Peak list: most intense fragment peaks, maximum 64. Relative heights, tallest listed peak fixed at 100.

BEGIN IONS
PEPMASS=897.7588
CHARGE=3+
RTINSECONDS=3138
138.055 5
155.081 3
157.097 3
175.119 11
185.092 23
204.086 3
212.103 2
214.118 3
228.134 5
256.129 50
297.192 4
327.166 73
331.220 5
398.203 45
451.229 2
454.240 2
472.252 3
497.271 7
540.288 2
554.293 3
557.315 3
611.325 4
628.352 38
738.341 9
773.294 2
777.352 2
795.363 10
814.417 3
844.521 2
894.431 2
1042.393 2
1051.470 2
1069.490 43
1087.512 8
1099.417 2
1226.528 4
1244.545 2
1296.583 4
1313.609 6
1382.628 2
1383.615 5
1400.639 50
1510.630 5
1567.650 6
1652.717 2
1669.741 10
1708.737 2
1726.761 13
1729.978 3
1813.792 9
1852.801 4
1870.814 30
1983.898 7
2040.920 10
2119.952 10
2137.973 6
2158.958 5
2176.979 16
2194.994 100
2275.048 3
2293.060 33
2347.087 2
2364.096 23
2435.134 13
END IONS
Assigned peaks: y_1 +R = 175.119; y_2 +R = 331.220; y_4 +PE = 557.315; y_5 +A = 628.352; y_7 +AD = 814.417; y_10 +GSE = 1087.512; y_12 +PE = 1313.609; y_13 +S = 1400.639; y_16 +PGD = 1669.741; y_17 +G = 1726.761; y_18 +S = 1813.792; y_19 +G = 1870.814; y_20 +L = 1983.898; y_21 +G = 2040.920; y_22 +P = 2137.973; y_22^2+ = 1069.490; y_23 +G = 2194.994; b_2 +[Acetyl]-AA = 185.092; b_3 +A = 256.129; b_4 +A = 327.166; b_5 +A = 398.203; b_6 +V = 497.271; b_7 +G = 554.293; y_4-NH3 = 540.288; y_5-NH3 = 611.325; y_12-NH3 = 1296.583; y_13-H2O = 1382.628; y_13-NH3 = 1383.615; y_16-NH3 = 1652.717; y_17-H2O = 1708.737; y_19-H2O = 1852.801; y_22-H2O = 2119.952; y_23-H2O = 2176.979; y_25-H2O = 2347.087; a_2 = 157.097; a_3 = 228.134; internal-GP = 155.081; internal-GPG = 212.103; internal-AAA = 214.118; internal-APER = 454.240
Peptide: [Acetyl]-AAAAAVGPGLGSGPGDSPEGSEADAPERR
Estimated confidence: almost certain
Molecular formula: C110H175N35O44; Matched intensity: 81%; Cleavages seen: 20 of 28; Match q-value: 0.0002

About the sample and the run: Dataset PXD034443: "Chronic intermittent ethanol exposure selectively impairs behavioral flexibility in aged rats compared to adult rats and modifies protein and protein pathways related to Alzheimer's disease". The sample analysed here came from Rattus norvegicus. Experimental condition: material: hippocampus; time: young adult (8 weeks old at start); tmt mix: ethanol gavage and water gavage rats; fraction: 23. Proteolytic enzyme: trypsin. Which instrument? Q Exactive HF.